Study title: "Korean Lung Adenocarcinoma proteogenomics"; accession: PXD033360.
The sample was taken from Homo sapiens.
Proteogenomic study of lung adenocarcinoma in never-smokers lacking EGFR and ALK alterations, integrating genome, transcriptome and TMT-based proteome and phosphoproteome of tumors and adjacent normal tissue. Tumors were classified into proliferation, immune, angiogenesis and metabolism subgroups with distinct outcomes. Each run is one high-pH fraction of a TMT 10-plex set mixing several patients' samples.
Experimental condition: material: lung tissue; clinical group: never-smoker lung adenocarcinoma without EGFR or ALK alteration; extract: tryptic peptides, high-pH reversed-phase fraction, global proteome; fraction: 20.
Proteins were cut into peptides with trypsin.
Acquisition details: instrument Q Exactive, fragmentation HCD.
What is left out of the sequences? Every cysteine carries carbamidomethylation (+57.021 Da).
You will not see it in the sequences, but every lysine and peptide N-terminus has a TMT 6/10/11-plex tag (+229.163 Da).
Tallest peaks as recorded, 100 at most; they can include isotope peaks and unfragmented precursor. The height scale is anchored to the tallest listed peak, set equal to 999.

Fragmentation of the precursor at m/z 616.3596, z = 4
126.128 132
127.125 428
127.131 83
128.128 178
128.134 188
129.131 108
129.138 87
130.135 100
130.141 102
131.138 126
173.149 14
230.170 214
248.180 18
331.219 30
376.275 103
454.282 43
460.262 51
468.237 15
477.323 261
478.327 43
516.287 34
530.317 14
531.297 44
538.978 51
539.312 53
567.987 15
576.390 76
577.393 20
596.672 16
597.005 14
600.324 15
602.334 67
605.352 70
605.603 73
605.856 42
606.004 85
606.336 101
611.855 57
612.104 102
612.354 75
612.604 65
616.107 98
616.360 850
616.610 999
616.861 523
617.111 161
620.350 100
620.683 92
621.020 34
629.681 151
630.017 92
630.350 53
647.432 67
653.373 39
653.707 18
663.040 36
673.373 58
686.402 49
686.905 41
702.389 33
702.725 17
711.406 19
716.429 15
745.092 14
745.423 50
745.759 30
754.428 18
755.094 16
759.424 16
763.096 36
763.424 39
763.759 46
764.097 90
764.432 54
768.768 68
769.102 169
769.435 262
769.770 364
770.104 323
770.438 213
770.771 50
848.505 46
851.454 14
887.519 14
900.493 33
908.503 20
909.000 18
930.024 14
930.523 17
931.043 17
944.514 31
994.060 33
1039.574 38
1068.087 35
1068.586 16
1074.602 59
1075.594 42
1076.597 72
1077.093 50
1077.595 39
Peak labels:
616.610  parent^4 M+1
616.360  parent^4
616.861  parent^4 M+2
127.125  reporter
477.323  y2
230.170  cleaved tag
128.134  reporter
128.128  reporter
617.111  parent^4 M+3
629.681  b14^3
126.128  reporter
131.138  reporter
129.131  reporter
376.275  y1
612.104  parent-17^4
130.141  reporter
606.336  b13^3 M+1
130.135  reporter
630.017  b14^3 M+1
129.138  reporter
606.004  b13^3
127.131  reporter
576.390  y3
612.354  parent-17^4 M+1
602.334  b4
647.432  y4
612.604  parent-17^4 M+2
1074.602  y8
673.373  b5
611.855  parent-18^4
539.312  b11^3 M+1
630.350  b14^3 M+2
460.262  b2
538.978  b11^3
686.402  b9-17^2
848.505  y6
531.297  b3
478.327  y2 M+1
686.905  b9-17^2 M+1
516.287  b8^2
331.219  b1
908.503  b13^2
577.393  y3 M+1
711.406  y16^3
909.000  b13^2 M+1
931.043  y13^2
567.987  b12^3
716.429  y9^2
Best candidate: TEAAATTRKPESNAVTK
Estimated probability: 99%
Lower-ranked matches: none found
Modifications: only the fixed ones | Elemental formula: C97[13C]12H187N26[15N]3O34 | Calculated mass: 2461.4109 Da | Precursor mass error: -0.6 ppm | Matched intensity: 67% | Bonds covered: 13 of 16 | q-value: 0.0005 | Protein's organism: Homo sapiens | Order not shown by the fragments: T6-R8, P10-E11